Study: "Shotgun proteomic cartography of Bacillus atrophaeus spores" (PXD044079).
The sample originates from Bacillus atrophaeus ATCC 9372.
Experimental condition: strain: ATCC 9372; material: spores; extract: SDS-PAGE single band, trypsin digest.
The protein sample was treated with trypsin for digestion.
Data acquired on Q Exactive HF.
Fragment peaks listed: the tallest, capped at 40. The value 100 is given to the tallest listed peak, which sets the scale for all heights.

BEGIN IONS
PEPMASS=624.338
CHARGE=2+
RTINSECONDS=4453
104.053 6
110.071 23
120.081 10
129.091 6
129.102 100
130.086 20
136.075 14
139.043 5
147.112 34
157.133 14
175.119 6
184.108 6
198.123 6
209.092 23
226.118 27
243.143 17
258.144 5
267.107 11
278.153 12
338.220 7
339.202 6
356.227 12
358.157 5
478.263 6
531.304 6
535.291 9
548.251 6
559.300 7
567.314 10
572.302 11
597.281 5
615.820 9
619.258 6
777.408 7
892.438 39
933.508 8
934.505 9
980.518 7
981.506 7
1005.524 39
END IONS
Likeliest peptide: NKLDEIGSLMK
Probability: 99%
Modifications: none
Elemental formula: C53H94N14O18S
Share of listed intensity explained: 65%
Backbone bonds with an ion: 8 of 10
From protein: Galactokinase (galK, A0ABM5M2A2)
Organism: Bacillus atrophaeus
Measured neutral mass: 1246.661 Da
Residues the ladder does not order: E5-I6, S8-L9
Peak labels:
  129.102 y_1-H2O
  892.438 y_8
  1005.524 y_9
  147.112 y_1
  226.118 b_2-NH3
  130.086 y_1-NH3
  243.143 b_2
  278.153 y_2
  356.227 b_3
  567.314 y_10(2+)
  615.820 precursor-NH3(2+)
  535.291 y_5
  338.220 b_3-H2O
  777.408 y_7
  339.202 b_3-NH3
  478.263 y_4
  104.053 immonium M
  358.157 LDE internal
  258.144 IGS internal